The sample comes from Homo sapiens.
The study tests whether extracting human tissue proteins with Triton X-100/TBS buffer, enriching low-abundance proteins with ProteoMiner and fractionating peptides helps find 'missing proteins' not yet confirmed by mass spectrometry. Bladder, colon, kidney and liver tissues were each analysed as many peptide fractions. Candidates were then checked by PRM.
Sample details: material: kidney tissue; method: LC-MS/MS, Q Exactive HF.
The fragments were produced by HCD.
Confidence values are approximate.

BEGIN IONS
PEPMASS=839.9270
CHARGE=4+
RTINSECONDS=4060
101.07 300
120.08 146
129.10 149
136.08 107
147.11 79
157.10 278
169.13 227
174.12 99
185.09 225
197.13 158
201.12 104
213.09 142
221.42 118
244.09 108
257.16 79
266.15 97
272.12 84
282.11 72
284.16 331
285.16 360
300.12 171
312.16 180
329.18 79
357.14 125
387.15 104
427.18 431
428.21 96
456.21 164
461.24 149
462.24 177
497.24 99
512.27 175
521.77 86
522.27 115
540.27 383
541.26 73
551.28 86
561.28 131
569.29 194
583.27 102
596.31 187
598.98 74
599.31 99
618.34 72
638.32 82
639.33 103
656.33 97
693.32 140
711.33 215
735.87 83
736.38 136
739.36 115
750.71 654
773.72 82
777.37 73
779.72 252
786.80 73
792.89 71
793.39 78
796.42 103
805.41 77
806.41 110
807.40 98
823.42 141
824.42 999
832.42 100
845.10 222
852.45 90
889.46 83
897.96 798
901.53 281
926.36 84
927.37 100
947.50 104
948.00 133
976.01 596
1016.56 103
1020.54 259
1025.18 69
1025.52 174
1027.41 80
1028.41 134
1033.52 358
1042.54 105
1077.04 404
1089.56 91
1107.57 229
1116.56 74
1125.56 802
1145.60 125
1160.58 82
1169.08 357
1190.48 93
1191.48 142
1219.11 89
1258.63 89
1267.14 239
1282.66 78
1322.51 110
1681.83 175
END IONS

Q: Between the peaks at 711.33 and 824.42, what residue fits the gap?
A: The gap equals 113.09 and corresponds to leucine or isoleucine (L/I), which has a residue mass of 113.08.

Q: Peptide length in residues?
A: A total of 32 residues.

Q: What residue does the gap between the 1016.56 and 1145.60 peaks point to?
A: The interval measures 129.04 and matches glutamate (E), residue mass 129.04.

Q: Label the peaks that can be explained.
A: imm Q at 101.07; a2 at 129.10; y1 at 147.11; b2 at 157.10; internal-PV-28 at 169.13; internal-SP at 185.09; internal-PV at 197.13; internal-PD at 213.09; a3 at 257.16; internal-PVS-18 at 266.15; internal-SPS at 272.12; internal-PSD-18 at 282.11; internal-PVS at 284.16; b3 at 285.16; internal-PSD at 300.12; internal-PDV at 312.16; internal-PSDG at 357.14; internal-SPSD at 387.15; internal-PDVD at 427.18; internal-PSDGV at 456.21; y4 at 462.24; b5 at 497.24; internal-PDVDL at 540.27; y15^3 at 561.28; internal-PSDGVL at 569.29; internal-PVSPSD at 583.27; b6 at 596.31; y16^3 at 598.98; y16^3 13C at 599.31; y5 at 618.34; b7-18 at 693.32; b7 at 711.33; y13^2 at 735.87; y21^3 at 750.71; y22^3 at 779.72; y14^2 at 792.89; y14^2 13C at 793.39; a8 at 796.42; b8-18 at 806.41; b8-17 at 807.40; b8 at 824.42; y15-18^2 at 832.42; y24^3 at 845.10; y16-17^2 at 889.46; y16^2 at 897.96; y8 at 901.53; y17^2 at 947.50; y17^2 13C at 948.00; y18^2 at 976.01; y9 at 1016.56; b10 at 1020.54; y19^2 at 1033.52; y20^2 at 1077.04; b11-18 at 1089.56; b11 at 1107.57; y21-18^2 at 1116.56; y21^2 at 1125.56; y10 at 1145.60; y22^2 at 1169.08; y24-17^2 at 1258.63; y24^2 at 1267.14; y11 at 1282.66; y15 at 1681.83

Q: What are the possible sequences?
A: VGQPDVDLPVSPSDGVLPNSTHEDGILRPSMK
Est. probability: 99%